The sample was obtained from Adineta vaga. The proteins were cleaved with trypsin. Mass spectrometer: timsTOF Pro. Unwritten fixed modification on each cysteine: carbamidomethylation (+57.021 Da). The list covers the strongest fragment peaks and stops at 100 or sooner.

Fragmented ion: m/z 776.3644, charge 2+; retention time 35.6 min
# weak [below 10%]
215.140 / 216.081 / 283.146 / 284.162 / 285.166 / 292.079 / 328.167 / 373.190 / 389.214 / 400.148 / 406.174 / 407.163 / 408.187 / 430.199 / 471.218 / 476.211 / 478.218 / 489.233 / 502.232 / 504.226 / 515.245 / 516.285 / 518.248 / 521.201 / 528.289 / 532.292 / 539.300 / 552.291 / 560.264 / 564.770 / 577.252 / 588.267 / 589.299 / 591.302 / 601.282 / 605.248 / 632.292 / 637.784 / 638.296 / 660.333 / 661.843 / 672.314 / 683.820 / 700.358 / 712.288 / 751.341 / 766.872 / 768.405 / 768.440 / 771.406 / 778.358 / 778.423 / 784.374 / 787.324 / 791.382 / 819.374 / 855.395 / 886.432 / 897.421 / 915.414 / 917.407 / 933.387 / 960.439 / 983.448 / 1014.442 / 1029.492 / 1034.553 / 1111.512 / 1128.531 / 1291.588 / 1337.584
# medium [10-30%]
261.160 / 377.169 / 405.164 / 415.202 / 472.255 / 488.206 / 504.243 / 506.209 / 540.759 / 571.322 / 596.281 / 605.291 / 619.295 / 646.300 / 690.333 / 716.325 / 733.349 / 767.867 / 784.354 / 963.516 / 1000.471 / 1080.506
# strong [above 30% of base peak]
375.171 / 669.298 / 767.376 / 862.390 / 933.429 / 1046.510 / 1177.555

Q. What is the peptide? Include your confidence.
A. TLCMIAEQTDGQGK [very high]

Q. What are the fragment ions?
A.
- 389.214: y4
- 504.243: y5
- 605.291: y6
- 733.349: y7
- 862.390: y8
- 933.429: y9
- 1046.510: y10
- 1177.555: y11
- 1337.584: y12
- 669.298: y12²⁺
- 215.140: b2
- 375.171: b3
- 506.209: b4
- 619.295: b5
- 690.333: b6
- 819.374: b7
- 588.267: y6-NH3
- 716.325: y7-NH3
- 915.414: y9-H2O
- 1029.492: y10-NH3
- 515.245: y10-NH3²⁺
- 488.206: b4-H2O
- 601.282: b5-H2O
- 478.218: a4
- 591.302: a5
- 791.382: a7
- 292.079: int(CM)
- 405.164: int(LCM)
- 518.248: int(LCMI)

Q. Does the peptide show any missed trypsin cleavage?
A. No.

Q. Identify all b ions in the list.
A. b2, b3, b4, b5, b6 and b7.

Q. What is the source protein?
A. Maltase (EDS130_LOCUS29206, A0A814QHE5, Adineta ricciae), residues 1490 to 1503 (other genes whose proteins hold it: 1).

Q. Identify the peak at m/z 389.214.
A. m/z 389.214, ion y4, the last 4 residues (GQGK), charge 1+.